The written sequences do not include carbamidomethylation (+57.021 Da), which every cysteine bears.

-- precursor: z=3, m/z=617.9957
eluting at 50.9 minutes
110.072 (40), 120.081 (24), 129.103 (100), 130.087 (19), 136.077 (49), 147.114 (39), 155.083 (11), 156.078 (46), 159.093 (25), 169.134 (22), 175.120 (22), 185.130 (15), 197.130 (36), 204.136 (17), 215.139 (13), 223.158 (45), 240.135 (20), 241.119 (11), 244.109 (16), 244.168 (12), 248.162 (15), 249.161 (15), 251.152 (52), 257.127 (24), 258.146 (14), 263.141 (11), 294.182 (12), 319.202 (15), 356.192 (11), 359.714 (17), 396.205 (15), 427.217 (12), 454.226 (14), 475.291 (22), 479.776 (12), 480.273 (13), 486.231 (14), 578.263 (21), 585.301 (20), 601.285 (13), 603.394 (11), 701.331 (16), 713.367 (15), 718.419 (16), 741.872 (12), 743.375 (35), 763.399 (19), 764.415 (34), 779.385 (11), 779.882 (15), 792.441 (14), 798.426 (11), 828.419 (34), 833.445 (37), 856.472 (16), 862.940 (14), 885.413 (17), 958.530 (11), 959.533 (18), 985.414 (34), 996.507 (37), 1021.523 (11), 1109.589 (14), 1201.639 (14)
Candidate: KELGWELYDDKGVATK
Reliability: 99%
PTMs: none
Formula: C84H130N20O27
Theoretical neutral mass: 1850.9414 Da
Error: +12.9 ppm
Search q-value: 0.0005
Ions assigned:
* 129.103 = y1-H2O
* 130.087 = y1-NH3
* 136.077 = imm Y
* 147.114 = y1
* 159.093 = imm W
* 240.135 = b2-H2O
* 241.119 = b2-NH3
* 248.162 = y2
* 258.146 = b2
* 319.202 = y3
* 359.714 = y7++
* 475.291 = y5
* 603.394 = y6
* 718.419 = y7
* 743.375 = b6
* 833.445 = y8
* 856.472 = b7
* 996.507 = y9
* 1109.589 = y10

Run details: Digestion: trypsin. MS/MS on Orbitrap Fusion Lumos, fragmentation by HCD.